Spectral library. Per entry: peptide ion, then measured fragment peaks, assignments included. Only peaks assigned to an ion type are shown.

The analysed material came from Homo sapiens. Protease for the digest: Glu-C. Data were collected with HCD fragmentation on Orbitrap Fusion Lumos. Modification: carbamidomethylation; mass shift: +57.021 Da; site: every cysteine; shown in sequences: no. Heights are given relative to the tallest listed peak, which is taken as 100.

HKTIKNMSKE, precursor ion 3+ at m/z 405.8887
moz=86.097 h=6 label=imm L/I
moz=101.108 h=3 label=imm K
moz=102.055 h=21 label=imm E
moz=104.053 h=4 label=imm M
moz=110.072 h=100 label=imm H
moz=130.050 h=21 label=y1-H2O
moz=148.061 h=47 label=y1
moz=173.092 h=11 label=y3-H2O^2+
moz=198.124 h=8 label=SK-H2O internal
moz=216.135 h=39 label=SK internal
moz=218.096 h=6 label=NM-CO internal
moz=230.150 h=3 label=KT internal
moz=242.187 h=3 label=IK internal
moz=246.091 h=14 label=NM internal
moz=248.151 h=20 label=b2-H2O
moz=259.129 h=5 label=y2-NH3
moz=266.162 h=41 label=b2
moz=276.156 h=24 label=y2
moz=304.698 h=22 label=b5^2+
moz=325.224 h=3 label=KTI-H2O internal
moz=333.123 h=7 label=NMS internal
moz=343.235 h=3 label=KTI internal
moz=345.177 h=4 label=y3-H2O
moz=347.175 h=3 label=MSK internal
moz=349.199 h=7 label=b3-H2O
moz=352.715 h=8 label=b6-H2O^2+
moz=353.208 h=10 label=b6-NH3^2+
moz=361.720 h=11 label=b6^2+
moz=363.188 h=31 label=y3
moz=367.210 h=21 label=b3
moz=368.687 h=5 label=y6^2+
moz=399.886 h=4 label=precursor-H2O^3+
moz=400.215 h=16 label=precursor-NH3^3+
moz=427.241 h=5 label=b7^2+
moz=452.299 h=5 label=a4
moz=457.277 h=5 label=TIKN internal
moz=461.219 h=4 label=KNMS internal
moz=461.751 h=3 label=b8-H2O^2+
moz=462.245 h=3 label=b8-NH3^2+
moz=462.284 h=9 label=b4-H2O
moz=470.757 h=7 label=b8^2+
moz=471.330 h=4 label=KTIK internal
moz=475.754 h=3 label=y8^2+
moz=476.218 h=4 label=y4-H2O
moz=480.294 h=10 label=b4
moz=494.229 h=19 label=y4
moz=526.292 h=3 label=b9-NH3^2+
moz=534.804 h=5 label=b9^2+
moz=535.301 h=6 label=b9^2+ isotope
moz=539.801 h=3 label=y9^2+
moz=590.261 h=4 label=y5-H2O
moz=591.247 h=6 label=y5-NH3
moz=608.272 h=25 label=y5
moz=608.390 h=4 label=b5
moz=736.367 h=8 label=y6
Estimated confidence: almost certain, 99%